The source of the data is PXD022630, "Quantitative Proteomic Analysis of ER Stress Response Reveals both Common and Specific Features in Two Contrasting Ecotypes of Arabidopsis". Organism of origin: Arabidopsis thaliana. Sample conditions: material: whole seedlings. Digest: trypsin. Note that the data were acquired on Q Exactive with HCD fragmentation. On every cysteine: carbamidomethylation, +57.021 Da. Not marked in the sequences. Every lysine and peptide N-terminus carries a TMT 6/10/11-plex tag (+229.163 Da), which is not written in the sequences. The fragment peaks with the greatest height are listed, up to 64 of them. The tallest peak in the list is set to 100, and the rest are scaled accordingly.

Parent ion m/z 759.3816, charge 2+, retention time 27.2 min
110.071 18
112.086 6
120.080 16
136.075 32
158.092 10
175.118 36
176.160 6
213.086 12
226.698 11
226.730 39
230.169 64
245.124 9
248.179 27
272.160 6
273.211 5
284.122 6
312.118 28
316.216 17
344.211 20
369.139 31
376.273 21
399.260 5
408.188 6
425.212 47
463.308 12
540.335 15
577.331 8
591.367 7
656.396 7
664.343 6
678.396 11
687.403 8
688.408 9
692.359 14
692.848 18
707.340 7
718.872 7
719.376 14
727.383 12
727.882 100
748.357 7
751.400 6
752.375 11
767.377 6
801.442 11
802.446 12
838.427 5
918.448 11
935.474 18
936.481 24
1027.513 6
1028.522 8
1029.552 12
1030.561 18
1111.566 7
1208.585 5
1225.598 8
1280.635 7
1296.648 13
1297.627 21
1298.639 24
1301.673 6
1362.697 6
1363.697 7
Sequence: NM(+15.99)LFNIDYSR
Confidence in the match: very strong, 99%
Alternatives: nothing close
Mods: oxidation on M2; Formula: C64[13C]4H105N16[15N]O20S; Calculated monoisotopic mass: 1516.7547 Da; Precursor mass error: -4.0 ppm; Share of listed intensity explained: 34%; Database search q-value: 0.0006; Measured neutral mass: 1516.749 Da; Order not fixed by the main ion series: L3-F4, N5-D7, Y8-S9
Assigned peaks:
110.071 18 none
112.086 6 imm R-NH3
120.080 16 imm F
136.075 32 imm Y
158.092 10 y1-NH3
175.118 36 y1
176.160 6 none
213.086 12 none
226.698 11 none
226.730 39 none
230.169 64 whole tag
245.124 9 y2-NH3
248.179 27 none
272.160 6 none
273.211 5 none
284.122 6 none
312.118 28 none
316.216 17 a1
344.211 20 b1
369.139 31 none
376.273 21 none
399.260 5 none
408.188 6 y3-NH3
425.212 47 y3
463.308 12 none
540.335 15 b3-CH4SO
577.331 8 none
591.367 7 none
656.396 7 none
664.343 6 none
678.396 11 none
687.403 8 b4-CH4SO
688.408 9 none
692.359 14 none
692.848 18 none
707.340 7 none
718.872 7 none
719.376 14 none
727.383 12 precursor-CH4SO++
727.882 100 none
748.357 7 none
751.400 6 b4
752.375 11 none
767.377 6 none
801.442 11 b5-CH4SO
802.446 12 none
838.427 5 none
918.448 11 none
935.474 18 none
936.481 24 none
1027.513 6 y8
1028.522 8 y8 isotope
1029.552 12 b7-CH4SO
1030.561 18 none
1111.566 7 none
1208.585 5 none
1225.598 8 none
1280.635 7 none
1296.648 13 none
1297.627 21 none
1298.639 24 none
1301.673 6 none
1362.697 6 none
1363.697 7 none